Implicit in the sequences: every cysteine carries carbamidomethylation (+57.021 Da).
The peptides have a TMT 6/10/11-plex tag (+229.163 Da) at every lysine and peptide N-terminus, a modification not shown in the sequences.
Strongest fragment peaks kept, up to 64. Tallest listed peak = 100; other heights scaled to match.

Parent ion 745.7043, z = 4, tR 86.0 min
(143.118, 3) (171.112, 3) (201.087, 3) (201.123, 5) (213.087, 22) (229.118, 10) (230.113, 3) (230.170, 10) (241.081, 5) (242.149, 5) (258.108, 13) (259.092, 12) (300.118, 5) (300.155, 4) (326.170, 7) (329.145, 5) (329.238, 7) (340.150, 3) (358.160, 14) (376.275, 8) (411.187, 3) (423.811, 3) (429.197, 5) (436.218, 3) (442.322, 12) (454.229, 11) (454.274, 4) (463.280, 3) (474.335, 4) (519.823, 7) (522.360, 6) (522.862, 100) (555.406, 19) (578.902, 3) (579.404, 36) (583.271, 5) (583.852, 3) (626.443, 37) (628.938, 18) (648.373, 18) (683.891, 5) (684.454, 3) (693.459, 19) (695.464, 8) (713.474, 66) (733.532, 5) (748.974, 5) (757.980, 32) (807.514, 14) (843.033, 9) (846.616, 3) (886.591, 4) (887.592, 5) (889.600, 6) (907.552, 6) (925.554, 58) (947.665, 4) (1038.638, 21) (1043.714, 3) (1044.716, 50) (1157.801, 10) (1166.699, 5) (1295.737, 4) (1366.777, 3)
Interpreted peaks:
  522.862 y5++
  713.474 b5
  925.554 b7
  1044.716 y5
  626.443 b4
  579.404 y6++
  757.980 y9++
  213.087 internal PD
  1038.638 b8
  555.406 b3
  693.459 y8++
  628.938 y7++
  358.160 internal VEE
  807.514 y10++
  258.108 internal QE
  259.092 internal EE
  442.322 b2
  454.229 internal PDLQ
  230.170 whole tag
  1157.801 y6
  229.118 internal DL
  843.033 y11++
  695.464 b5-H2O
  376.275 y1
  326.170 internal PDL
  329.238 b1
  907.552 y12++
  241.081 internal EE-H2O
  429.197 internal EAVE
  733.532 y2
  300.118 internal SPD
  1166.699 b9
  748.974 y9-H2O++
  242.149 internal LQ
  201.123 internal DL-CO
  329.145 internal QEA
  583.271 internal PDLQE
  947.665 y4
  300.155 internal EAV
  474.335 y4++
  1295.737 b10
  340.150 internal VEE-H2O
  201.087 internal EA
  846.616 y3
  1366.777 b11
  171.112 internal AV
  143.118 internal AV-CO
  423.811 y3++
  684.454 y8-H2O++
  230.113 internal QE-CO
Peptide matches:
1) VLLASPDLQEAVEEVLPTLKK | confident, 99%
Modified residues: only the fixed ones | Formula: C128[13C]12H238N27[15N]3O39 | Error: +0.2 ppm | Precursor neutral mass: 2978.788 Da | Stretches of unproven order: P6-D7

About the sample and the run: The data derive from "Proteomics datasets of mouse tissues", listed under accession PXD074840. Sample origin: Mus musculus. Sample details: strain: C57BL/6N; sex: male and female mixed in TMT set. Digestion enzyme: trypsin. Spectra were recorded on Orbitrap Exploris 240 using HCD fragmentation.